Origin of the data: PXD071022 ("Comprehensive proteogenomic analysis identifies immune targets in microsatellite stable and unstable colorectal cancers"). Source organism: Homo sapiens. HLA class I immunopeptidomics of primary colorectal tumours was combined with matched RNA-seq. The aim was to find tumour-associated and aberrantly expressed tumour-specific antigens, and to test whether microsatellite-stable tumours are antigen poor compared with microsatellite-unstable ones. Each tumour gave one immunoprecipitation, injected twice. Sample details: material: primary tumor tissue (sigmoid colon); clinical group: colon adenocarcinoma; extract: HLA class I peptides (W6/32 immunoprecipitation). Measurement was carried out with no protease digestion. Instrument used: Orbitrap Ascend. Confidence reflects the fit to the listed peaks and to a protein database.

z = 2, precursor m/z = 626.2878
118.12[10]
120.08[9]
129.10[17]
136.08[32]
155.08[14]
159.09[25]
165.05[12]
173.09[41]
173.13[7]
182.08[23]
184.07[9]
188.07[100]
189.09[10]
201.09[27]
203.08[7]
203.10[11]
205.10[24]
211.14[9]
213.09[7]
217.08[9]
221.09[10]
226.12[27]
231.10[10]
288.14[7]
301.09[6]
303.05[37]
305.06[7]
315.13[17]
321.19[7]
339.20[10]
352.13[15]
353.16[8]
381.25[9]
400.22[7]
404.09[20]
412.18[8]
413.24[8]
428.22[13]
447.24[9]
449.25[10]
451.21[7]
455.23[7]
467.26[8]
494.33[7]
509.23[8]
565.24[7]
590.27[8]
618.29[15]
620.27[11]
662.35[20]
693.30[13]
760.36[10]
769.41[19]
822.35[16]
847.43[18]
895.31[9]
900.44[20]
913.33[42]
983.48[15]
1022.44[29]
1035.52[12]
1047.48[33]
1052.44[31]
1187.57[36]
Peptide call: AENLKGESAM(+15.99)W
Estimated probability: 0.99
Modified residues: oxidation on M10; Calculated mass: 1250.5601 Da; Explained intensity: 24%; Protein: Golgin subfamily A member 2 (GOLGA2, Q08379); Residues: 397-407; Organism: Homo sapiens; Neutral mass: 1250.561 Da
Peaks accounted for:
118.12[10] ?
120.08[9] ?
129.10[17] ?
136.08[32] ?
155.08[14] ?
159.09[25] imm W
165.05[12] ?
173.09[41] a2
173.13[7] ?
182.08[23] ?
184.07[9] ?
188.07[100] ?
189.09[10] ?
201.09[27] b2
203.08[7] ?
203.10[11] ?
205.10[24] y1
211.14[9] ?
213.09[7] ?
217.08[9] ?
221.09[10] ?
226.12[27] ?
231.10[10] ?
288.14[7] y2-CH4SO
301.09[6] ?
303.05[37] ?
305.06[7] ?
315.13[17] b3
321.19[7] ?
339.20[10] ?
352.13[15] y2
353.16[8] ?
381.25[9] ?
400.22[7] a4
404.09[20] ?
412.18[8] ?
413.24[8] ?
428.22[13] b4
447.24[9] ?
449.25[10] ?
451.21[7] ?
455.23[7] ?
467.26[8] ?
494.33[7] ?
509.23[8] ?
565.24[7] ?
590.27[8] ?
618.29[15] ?
620.27[11] ?
662.35[20] ?
693.30[13] ?
760.36[10] y7-CH4SO
769.41[19] ?
822.35[16] ?
847.43[18] ?
895.31[9] ?
900.44[20] b9
913.33[42] ?
983.48[15] b10-CH4SO
1022.44[29] ?
1035.52[12] ?
1047.48[33] b10
1052.44[31] ?
1187.57[36] ?